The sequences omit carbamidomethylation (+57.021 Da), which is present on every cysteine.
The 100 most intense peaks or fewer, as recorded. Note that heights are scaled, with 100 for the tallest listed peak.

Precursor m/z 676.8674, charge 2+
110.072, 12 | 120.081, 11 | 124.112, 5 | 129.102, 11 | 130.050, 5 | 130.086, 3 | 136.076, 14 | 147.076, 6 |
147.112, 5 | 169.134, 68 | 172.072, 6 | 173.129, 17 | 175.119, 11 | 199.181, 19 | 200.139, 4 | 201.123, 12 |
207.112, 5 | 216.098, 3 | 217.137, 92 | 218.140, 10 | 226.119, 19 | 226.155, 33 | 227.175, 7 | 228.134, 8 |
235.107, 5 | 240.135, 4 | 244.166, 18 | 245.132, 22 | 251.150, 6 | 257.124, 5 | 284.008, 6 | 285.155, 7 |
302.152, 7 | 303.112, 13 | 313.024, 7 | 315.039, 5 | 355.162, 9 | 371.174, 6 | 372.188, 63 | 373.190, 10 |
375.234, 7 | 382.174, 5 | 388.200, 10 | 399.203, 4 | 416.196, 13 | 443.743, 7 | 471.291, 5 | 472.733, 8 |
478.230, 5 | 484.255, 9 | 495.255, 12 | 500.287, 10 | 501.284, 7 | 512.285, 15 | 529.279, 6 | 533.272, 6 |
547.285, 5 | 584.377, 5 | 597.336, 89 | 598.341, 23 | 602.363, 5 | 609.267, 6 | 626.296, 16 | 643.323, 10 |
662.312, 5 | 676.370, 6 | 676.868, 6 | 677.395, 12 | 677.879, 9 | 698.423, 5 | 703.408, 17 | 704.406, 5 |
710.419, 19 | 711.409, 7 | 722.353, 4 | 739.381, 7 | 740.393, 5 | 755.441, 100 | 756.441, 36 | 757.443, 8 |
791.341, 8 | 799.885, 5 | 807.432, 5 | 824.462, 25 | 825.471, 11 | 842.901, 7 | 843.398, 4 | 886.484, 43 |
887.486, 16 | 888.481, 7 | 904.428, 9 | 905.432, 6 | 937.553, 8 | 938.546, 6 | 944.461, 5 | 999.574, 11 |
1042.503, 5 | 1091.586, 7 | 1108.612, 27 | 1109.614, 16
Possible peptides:
* IMGNLNLPKPQQ: 90%
Modifications: none | Intensity explained: 42% | Species: Homo sapiens | Order taken from the database: I1-M2, P10-Q11
Annotation: 130.050 -> y1-NH3; 147.076 -> y1; 217.137 -> a2; 218.140 -> a2 isotope; 245.132 -> b2; 257.124 -> y2-H2O; 285.155 -> int GNL; 302.152 -> b3; 303.112 -> int MGN; 355.162 -> y3-NH3; 372.188 -> y3; 373.190 -> y3 isotope; 388.200 -> a4; 416.196 -> b4; 500.287 -> y4; 501.284 -> a5; 529.279 -> b5; 597.336 -> y5; 598.341 -> y5 isotope; 626.296 -> b6-NH3; 643.323 -> b6; 676.868 -> p(2+); 710.419 -> y6; 739.381 -> b7-NH3; 807.432 -> y7-NH3; 824.462 -> y7; 825.471 -> y7 isotope; 937.553 -> y8; 1091.586 -> y10-NH3; 1108.612 -> y10; 1109.614 -> y10 isotope

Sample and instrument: Species of origin: Homo sapiens. The data were collected using HCD fragmentation.